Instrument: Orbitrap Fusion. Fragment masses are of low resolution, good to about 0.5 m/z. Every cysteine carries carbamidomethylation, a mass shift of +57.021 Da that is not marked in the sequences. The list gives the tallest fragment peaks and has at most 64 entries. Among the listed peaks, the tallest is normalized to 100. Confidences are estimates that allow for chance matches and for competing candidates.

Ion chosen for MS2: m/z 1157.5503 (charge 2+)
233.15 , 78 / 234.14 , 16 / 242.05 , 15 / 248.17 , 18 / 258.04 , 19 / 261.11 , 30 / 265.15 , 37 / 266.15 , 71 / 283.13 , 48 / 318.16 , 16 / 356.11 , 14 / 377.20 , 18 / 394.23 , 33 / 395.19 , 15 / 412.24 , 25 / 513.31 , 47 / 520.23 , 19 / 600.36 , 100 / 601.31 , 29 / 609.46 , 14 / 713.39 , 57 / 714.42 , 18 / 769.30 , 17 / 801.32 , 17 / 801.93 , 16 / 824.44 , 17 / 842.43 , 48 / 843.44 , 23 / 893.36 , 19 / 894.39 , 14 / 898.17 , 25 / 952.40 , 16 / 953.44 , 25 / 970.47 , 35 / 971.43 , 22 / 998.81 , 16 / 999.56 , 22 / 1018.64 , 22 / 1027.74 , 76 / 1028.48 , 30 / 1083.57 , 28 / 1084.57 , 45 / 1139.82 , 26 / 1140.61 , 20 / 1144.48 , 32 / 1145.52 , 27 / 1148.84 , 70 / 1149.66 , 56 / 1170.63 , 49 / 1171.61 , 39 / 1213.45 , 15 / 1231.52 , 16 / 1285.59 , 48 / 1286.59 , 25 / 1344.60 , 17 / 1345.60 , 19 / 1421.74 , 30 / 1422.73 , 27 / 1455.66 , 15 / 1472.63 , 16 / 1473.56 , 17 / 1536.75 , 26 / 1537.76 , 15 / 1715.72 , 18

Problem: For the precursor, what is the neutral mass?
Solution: Neutral mass: 2313.086 Da; formula: (m/z − 1.00728) × 2.

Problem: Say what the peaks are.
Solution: 283.13 = y2 +QK[Label:13C(6)15N(2)]; 412.24 = y3 +E; 513.31 = y4 +T; 600.36 = y5 +S; 713.39 = y6 +L; 842.43 = y7 +E; 970.47 = y8 +Q; 1083.57 = y9 +L; 1170.63 = y10 +S; 1285.59 = y11 +D; 1421.74 = y12 +K[Label:13C(6)15N(2)]; 1536.75 = y13 +D; 898.17 = y15++ +EE; 1027.74 = y18++ +GSD; 261.11 = b2 +FL; 318.16 = b3 +G; 520.23 = b5 +SD; 893.36 = b8 +EED; 1144.48 = b10 +K[Label:13C(6)15N(2)]D; 1231.52 = b11 +S; 1344.60 = b12 +L; 1472.63 = b13 +Q; 801.32 = b14++ +E; 265.15 = y2-H2O; 266.15 = y2-NH3; 394.23 = y3-H2O; 953.44 = y8-NH3; 1018.64 = y18-H2O++; 1213.45 = b11-H2O; 1455.66 = b13-NH3; 233.15 = a2; 377.20 = a4; 824.44 = y7-H2O or y14-H2O++; 952.40 = y8-H2O or b17++; 1148.84 = precursor-H2O++; 601.31 = y5 M+1; 714.42 = y6 M+1; 843.44 = y7 M+1; 971.43 = y8 M+1; 1145.52 = b10 M+1; 1171.61 = y10 M+1; 1286.59 = y11 M+1; 1422.73 = y12 M+1; 1473.56 = b13 M+1; 1537.76 = y13 M+1

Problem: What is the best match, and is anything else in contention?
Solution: FLGSDEEDK[Label:13C(6)15N(2)]DSLQELSTEQK[Label:13C(6)15N(2)]
Chance of being right: 0.99
Competing matches: n/a